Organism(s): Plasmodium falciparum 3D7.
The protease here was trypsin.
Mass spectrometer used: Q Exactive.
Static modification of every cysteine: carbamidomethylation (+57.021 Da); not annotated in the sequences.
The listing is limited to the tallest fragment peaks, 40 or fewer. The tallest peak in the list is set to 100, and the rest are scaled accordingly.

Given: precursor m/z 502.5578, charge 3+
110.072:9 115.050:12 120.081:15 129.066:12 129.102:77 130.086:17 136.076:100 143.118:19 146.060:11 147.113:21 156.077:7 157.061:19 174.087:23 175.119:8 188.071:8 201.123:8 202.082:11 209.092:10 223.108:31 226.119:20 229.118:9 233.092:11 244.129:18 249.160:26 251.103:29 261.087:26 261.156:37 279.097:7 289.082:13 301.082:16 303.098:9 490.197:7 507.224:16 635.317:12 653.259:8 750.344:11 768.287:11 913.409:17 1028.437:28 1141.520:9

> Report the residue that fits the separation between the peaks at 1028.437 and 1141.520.
Between the peaks lies a gap of 113.083, matching leucine or isoleucine (L/I), for which the residue mass is 113.084.

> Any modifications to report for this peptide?
No, nothing to report.

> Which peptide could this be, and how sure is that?
  NSYIDYDKMDNK: very strong, 99%

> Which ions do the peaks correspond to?
147.113 y1 | 261.156 y2 | 507.224 y4 | 635.317 y5 | 750.344 y6 | 913.409 y7 | 1028.437 y8 | 1141.520 y9 | 202.082 b2 | 129.102 y1-H2O | 130.086 y1-NH3 | 244.129 y2-NH3 | 490.197 y4-NH3 | 174.087 a2 | 201.123 ID-CO internal | 223.108 SY-CO internal | 229.118 ID internal | 233.092 SY-H2O internal | 251.103 SY internal | 279.097 DY internal | 136.076 immonium Y